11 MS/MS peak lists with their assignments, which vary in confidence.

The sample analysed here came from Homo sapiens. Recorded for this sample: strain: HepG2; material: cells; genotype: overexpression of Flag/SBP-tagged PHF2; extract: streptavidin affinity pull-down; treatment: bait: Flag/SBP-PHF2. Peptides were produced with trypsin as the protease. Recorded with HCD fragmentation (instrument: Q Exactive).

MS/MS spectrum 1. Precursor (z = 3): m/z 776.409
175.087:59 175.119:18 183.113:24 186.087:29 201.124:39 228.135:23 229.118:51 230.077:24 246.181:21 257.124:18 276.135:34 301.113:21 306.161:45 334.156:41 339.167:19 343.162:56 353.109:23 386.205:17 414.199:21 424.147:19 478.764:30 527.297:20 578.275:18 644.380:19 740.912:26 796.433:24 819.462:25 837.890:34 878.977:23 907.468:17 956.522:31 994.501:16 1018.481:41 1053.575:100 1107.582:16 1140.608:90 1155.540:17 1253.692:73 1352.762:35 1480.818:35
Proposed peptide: LDNASAFQGAVISPHYD(-h2o)SLLVK (moderate); LDNASAFQGAVISPHYDS(-h2o)LLVK (very low)
These differ only in where the modification sits.
Protein's organism: Homo sapiens
Annotated peaks, taking the likeliest candidate:
ion	m/z
NA internal	186.087
a2	201.124
GAV internal	228.135
b2	229.118
DN internal	230.077
y2	246.181
QGA internal	257.124
FQ internal	276.135
DNA internal	301.113
b3	343.162
a4	386.205
b4	414.199
y8^2	478.764
y14^2	740.912
y15-NH3^2	796.433
y7	819.462
y8	956.522
y9	1053.575
y10	1140.608
y11	1253.692
y12	1352.762
y14	1480.818

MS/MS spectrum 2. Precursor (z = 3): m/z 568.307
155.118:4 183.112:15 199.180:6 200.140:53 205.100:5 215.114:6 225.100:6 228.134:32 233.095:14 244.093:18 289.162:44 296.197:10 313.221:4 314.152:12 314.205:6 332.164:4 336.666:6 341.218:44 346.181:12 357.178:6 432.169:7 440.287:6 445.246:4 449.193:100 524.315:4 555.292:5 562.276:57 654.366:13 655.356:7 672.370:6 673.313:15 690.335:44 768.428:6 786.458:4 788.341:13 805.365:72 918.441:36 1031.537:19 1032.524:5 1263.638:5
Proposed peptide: unknown

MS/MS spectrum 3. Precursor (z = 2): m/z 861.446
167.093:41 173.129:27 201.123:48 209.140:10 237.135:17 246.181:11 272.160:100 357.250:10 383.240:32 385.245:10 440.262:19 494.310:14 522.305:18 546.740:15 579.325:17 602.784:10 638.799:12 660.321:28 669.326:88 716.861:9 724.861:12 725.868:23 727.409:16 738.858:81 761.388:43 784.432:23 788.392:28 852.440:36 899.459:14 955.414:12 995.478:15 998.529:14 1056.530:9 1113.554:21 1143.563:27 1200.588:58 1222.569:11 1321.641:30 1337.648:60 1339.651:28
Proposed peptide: TVAIHSDVD(cam)ASSVHVK (moderate)
Annotated peaks:
ion	m/z
a2	173.129
b2	201.123
VH-CO internal	209.140
VH internal	237.135
y2	246.181
b3	272.160
a4	357.250
y3	383.240
b4	385.245
a5	494.310
b5	522.305
y12-H2O^2	660.321
y12^2	669.326
y13-H2O^2	716.861
y13^2	725.868
y7	727.409
b14^2	738.858
y14^2	761.388
b15^2	788.392
precursor-H2O^2	852.440
y8	899.459
b9	995.478
y9	998.529
y10	1113.554
y11	1200.588
b12-H2O	1222.569
b13-H2O	1321.641
y12	1337.648
b13	1339.651

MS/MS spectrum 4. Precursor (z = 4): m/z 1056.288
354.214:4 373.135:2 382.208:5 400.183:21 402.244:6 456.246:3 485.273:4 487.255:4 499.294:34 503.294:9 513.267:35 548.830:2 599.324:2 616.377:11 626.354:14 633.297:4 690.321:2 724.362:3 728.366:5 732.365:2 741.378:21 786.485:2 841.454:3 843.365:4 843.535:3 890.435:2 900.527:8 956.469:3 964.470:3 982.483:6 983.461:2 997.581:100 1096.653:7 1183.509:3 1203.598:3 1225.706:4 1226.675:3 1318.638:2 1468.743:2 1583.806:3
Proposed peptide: (cam)-IDNLIDPGSPFLELSQFAGYQLYDNEEVPGGGIITGIGR (low)
Annotated peaks:
ion	m/z
NEE internal	373.135
PGGGI internal	382.208
b3	400.183
y4	402.244
DNLI internal	456.246
a4	485.273
PFLE internal	487.255
y11^2	499.294
y5	503.294
b4	513.267
y12^2	548.830
PGSPFL internal	599.324
y6	616.377
b5	626.354
b6	741.378
y8	786.485
y10	900.527
b9-H2O	964.470
b9	982.483
y11	997.581
y12	1096.653
b13	1468.743
y16	1583.806

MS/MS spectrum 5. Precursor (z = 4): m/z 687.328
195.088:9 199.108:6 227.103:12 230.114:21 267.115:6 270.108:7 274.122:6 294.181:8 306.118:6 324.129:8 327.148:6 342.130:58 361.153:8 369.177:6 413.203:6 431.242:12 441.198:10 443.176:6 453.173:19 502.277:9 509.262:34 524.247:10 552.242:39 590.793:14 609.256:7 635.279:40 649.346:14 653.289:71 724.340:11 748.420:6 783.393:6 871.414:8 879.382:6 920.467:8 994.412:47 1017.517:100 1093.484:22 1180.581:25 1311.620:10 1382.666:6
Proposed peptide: HGEEVTPEDVLSAAMYPD(cam)VFAHFK (high)
Mods: carbamidomethylation on D18
Theoretical neutral mass: 2745.2745 Da
Protein's organism: Homo sapiens
Annotated peaks:
ion	m/z
b2	195.088
TP internal	199.108
PE internal	227.103
SAA internal	230.114
PD(cam) internal	270.108
AAM internal	274.122
y2	294.181
b3-H2O	306.118
b3	324.129
b6^2	327.148
PED internal	342.130
SAAM internal	361.153
PD(cam)V internal	369.177
y3	431.242
PEDV internal	441.198
TPED internal	443.176
b4	453.173
y4	502.277
y8^2	509.262
a5	524.247
b5	552.242
y9^2	590.793
b6-H2O	635.279
y5	649.346
b6	653.289
PD(cam)VFAH internal	724.340
y6	748.420
b8	879.382
y7	920.467
b9	994.412
y8	1017.517
b10	1093.484
y9	1180.581
y10	1311.620
y11	1382.666

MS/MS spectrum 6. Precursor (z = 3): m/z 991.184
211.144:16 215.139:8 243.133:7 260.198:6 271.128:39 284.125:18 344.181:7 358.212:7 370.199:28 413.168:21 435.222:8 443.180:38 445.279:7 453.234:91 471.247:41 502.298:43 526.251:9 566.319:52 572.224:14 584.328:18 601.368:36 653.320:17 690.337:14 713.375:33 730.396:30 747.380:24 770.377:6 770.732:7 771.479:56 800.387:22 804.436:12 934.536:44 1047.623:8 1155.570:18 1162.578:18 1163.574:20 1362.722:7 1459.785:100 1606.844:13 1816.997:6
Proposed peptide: (ac)-LDVTIEPSEEPLFPADELYGIVGANLK (high)
Mods: acetylation on the N-terminus
Theoretical neutral mass: 2970.5114 Da
Protein's organism: Homo sapiens
Annotated peaks:
ion	m/z
PL internal	211.144
TI internal	215.139
a2	243.133
y2	260.198
b2	271.128
PAD internal	284.125
TIE internal	344.181
PLF internal	358.212
b3	370.199
PADE internal	413.168
EPSE internal	443.180
y4	445.279
b4-H2O	453.234
b4	471.247
y5	502.298
PADEL internal	526.251
b5-H2O	566.319
b5	584.328
y6	601.368
PSEEPL internal	653.320
b6	713.375
y14^2	730.396
y8	771.479
y9	934.536
y10	1047.623
y13	1362.722
y14	1459.785
y15	1606.844
y17	1816.997

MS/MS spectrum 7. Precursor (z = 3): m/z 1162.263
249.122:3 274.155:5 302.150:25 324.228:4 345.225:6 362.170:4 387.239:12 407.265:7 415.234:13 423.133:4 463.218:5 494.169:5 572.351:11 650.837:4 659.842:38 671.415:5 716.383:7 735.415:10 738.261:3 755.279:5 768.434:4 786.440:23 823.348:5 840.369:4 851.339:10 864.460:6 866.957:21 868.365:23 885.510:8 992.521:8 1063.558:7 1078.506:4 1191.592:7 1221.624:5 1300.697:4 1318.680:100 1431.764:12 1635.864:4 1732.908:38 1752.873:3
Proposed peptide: no confident match

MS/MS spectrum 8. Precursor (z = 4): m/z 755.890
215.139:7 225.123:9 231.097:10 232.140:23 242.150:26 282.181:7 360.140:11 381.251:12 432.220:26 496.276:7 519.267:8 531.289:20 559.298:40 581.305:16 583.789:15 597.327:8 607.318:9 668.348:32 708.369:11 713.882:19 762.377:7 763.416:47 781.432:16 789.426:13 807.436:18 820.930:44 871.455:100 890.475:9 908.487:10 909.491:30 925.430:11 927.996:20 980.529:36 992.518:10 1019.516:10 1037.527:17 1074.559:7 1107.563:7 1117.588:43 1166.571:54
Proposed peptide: LQVEHTVTEEITDVD(-h2o)LVHAQIHVAEGR (high)
Mods: dehydration on D15
Theoretical neutral mass: 3019.5363 Da
Protein's organism: Homo sapiens
Annotated peaks:
ion	m/z
IT internal	215.139
b2-NH3	225.123
TE internal	231.097
y2	232.140
b2	242.150
TEE internal	360.140
y4	432.220
b9^2	519.267
y5	531.289
y10^2	559.298
y16^3	581.305
b10^2	583.789
b5	607.318
y6	668.348
b6	708.369
y13^2	713.882
y14^2	763.416
y7	781.432
b7-H2O	789.426
b7	807.436
y15^2	820.930
y16^2	871.455
b8-H2O	890.475
b8	908.487
y8	909.491
y17^2	927.996
y9	980.529
y18^2	992.518
b9-H2O	1019.516
b9	1037.527
y20^2	1107.563
y10	1117.588
b10	1166.571

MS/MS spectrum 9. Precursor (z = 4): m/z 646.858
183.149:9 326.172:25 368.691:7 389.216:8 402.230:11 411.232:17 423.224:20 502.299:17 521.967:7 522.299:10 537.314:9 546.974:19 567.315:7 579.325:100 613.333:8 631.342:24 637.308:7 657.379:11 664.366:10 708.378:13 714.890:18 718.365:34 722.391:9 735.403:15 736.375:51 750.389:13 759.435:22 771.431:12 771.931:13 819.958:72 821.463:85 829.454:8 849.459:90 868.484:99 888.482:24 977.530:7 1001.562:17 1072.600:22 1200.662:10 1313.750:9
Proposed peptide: VEGRPGAS(-h2o)LPPLDLQALEKELVDR (low); VE(-h2o)GRPGASLPPLDLQALEKELVDR (low)
These differ only in where the modification sits.
Protein's organism: Homo sapiens
Annotated peaks, taking the likeliest candidate:
ion	m/z
PLD internal	326.172
b8^2	368.691
y3	389.216
PPLD internal	423.224
y4	502.299
y14^3	546.974
PLDLQ internal	567.315
y15^3	579.325
y5-H2O	613.333
y5	631.342
y11^2	657.379
PPLDLQ internal	664.366
a8	708.378
y12^2	714.890
b8-H2O	718.365
b8	736.375
y6	759.435
y13^2	771.431
y13^2 M+1	771.931
y14^2	819.958
a9	821.463
b9	849.459
y15^2	868.484
y7	888.482
y8	1001.562
y9	1072.600
y10	1200.662
y11	1313.750

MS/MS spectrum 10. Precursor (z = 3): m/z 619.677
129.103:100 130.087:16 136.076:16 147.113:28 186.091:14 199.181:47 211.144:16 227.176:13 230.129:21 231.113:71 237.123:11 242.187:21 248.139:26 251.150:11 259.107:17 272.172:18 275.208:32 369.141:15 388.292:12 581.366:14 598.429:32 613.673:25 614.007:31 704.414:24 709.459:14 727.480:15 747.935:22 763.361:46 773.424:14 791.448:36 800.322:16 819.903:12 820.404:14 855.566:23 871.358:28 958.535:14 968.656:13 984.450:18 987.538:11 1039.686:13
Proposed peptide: QFSSAD(-h2o)EAALKEPIIKK (moderate); QFSSADE(-h2o)AALKEPIIKK (very low)
These differ only in where the modification sits.
Protein's organism: Homo sapiens
Annotated peaks, taking the likeliest candidate:
ion	m/z
y1-H2O	129.103
y1-NH3	130.087
y1	147.113
II-CO internal	199.181
PI internal	211.144
II internal	227.176
LK internal	242.187
a2	248.139
b2-NH3	259.107
y2	275.208
AD(-h2o)EA internal	369.141
y3	388.292
y5	598.429
precursor-H2O^3	613.673
precursor-H2O^3 M+1	614.007
y13^2	704.414
y6-H2O	709.459
y14^2	747.935
y15^2	791.448
b8-H2O	800.322
y7	855.566
b9-H2O	871.358
y8	968.656
b10-H2O	984.450
y9	1039.686

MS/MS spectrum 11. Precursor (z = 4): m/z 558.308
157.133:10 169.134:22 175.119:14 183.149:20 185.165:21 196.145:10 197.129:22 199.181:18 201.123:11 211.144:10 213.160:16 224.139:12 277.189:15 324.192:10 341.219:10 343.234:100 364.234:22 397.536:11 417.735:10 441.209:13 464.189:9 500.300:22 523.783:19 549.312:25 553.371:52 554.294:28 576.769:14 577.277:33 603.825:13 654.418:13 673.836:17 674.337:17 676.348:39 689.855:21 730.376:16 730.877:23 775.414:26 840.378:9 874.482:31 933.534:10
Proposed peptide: not identified